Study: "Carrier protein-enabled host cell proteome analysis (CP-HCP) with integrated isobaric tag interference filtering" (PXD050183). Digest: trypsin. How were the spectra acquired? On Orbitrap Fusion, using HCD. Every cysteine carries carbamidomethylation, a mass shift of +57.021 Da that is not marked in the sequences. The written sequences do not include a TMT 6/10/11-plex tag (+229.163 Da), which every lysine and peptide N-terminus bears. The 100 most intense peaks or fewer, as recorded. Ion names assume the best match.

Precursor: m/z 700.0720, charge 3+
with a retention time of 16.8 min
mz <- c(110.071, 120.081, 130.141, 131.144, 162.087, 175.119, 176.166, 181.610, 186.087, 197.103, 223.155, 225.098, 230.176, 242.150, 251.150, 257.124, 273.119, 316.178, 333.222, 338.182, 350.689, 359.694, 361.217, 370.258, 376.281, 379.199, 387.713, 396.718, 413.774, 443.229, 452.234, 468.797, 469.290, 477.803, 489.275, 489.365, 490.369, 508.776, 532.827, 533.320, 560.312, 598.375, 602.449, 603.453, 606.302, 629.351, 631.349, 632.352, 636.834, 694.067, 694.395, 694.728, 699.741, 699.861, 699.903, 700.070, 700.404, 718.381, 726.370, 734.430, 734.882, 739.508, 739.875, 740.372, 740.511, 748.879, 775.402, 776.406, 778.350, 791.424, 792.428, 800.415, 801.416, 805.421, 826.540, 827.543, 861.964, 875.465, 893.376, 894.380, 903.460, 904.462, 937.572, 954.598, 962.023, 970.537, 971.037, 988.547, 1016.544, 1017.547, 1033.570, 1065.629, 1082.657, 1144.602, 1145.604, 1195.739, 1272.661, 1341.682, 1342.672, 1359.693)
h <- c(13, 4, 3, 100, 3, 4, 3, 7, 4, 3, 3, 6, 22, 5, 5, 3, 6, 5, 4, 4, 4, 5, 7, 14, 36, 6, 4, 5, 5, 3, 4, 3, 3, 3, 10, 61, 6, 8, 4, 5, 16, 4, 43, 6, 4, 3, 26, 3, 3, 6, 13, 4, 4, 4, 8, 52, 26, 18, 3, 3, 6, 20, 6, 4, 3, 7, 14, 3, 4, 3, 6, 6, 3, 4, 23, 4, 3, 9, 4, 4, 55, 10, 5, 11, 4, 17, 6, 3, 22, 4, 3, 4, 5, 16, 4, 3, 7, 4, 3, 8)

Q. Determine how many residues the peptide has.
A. It contains 15 residues.

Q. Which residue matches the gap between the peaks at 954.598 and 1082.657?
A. That is a gap of 128.059, so it matches glutamine (Q) (residue mass 128.059).

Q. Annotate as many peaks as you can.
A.
* 376.28 = y1 +K
* 489.37 = y2 +L
* 602.45 = y3 +L
* 739.51 = y4 +H
* 370.26 = y4^2+
* 826.54 = y5 +S
* 413.77 = y5^2+
* 954.60 = y6 +Q
* 477.80 = y6^2+
* 1082.66 = y7 +Q
* 1195.74 = y8 +L
* 598.38 = y8^2+
* 734.43 = y11^2+ +SGQ
* 361.22 = b1 +M
* 489.28 = b2 +Q
* 560.31 = b3 +A
* 631.35 = b4 +A
* 718.38 = b5 +S
* 775.40 = b6 +G
* 903.46 = b7 +Q
* 1016.54 = b8 +L
* 1144.60 = b9 +Q
* 1272.66 = b10 +Q
* 1359.69 = b11 +S
* 748.88 = b12^2+ +H
* 805.42 = b13^2+ +L
* 861.96 = b14^2+ +L
* 937.57 = y6-17
* 468.80 = y6-18^2+
* 469.29 = y6-17^2+
* 1065.63 = y7-17
* 532.83 = y7-18^2+
* 533.32 = y7-17^2+
* 1341.68 = b11-18
* 739.88 = b12-18^2+
* 333.22 = a1
* 875.47 = a7
* 988.55 = a8
* 694.07 = parent-18^3+
* 694.40 = parent-17^3+
* 700.07 = parent^3+
* 186.09 = internal GQ
* 197.10 = internal SH-28
* 223.16 = internal HL-28
* 225.10 = internal SH
* 242.15 = internal QL
* 251.15 = internal HL
* 257.12 = internal QQ
* 273.12 = internal SGQ
* 338.18 = internal SHL
* 110.07 = immonium H
* 130.14 = reporter ion
* 131.14 = reporter ion
* 490.37 = y2 isotope
* 603.45 = y3 isotope
* 632.35 = b4 isotope
* 694.73 = parent-17^3+ isotope
* 700.40 = parent^3+ isotope
* 740.37 = b12-18^2+ isotope
* 740.51 = y4 isotope
* 776.41 = b6 isotope
* 827.54 = y5 isotope
* 904.46 = b7 isotope
* 1017.55 = b8 isotope
* 1145.60 = b9 isotope

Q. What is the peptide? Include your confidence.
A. {"MQAASGQLQQSHLLK": "99%"}

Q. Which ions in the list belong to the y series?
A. y1, y2, y3, y4, y5, y6, y7, y8 and y11.

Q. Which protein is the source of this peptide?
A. Large ribosomal subunit protein uL29 (rpmC, P0A7M8), residues 30 to 44.

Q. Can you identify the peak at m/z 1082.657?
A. The annotation at m/z 1082.657 is y7, which stands for the last 7 residues (QQSHLLK), charge 1+.

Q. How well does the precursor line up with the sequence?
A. Calculated m/z: 700.0663; error: +8.2 ppm.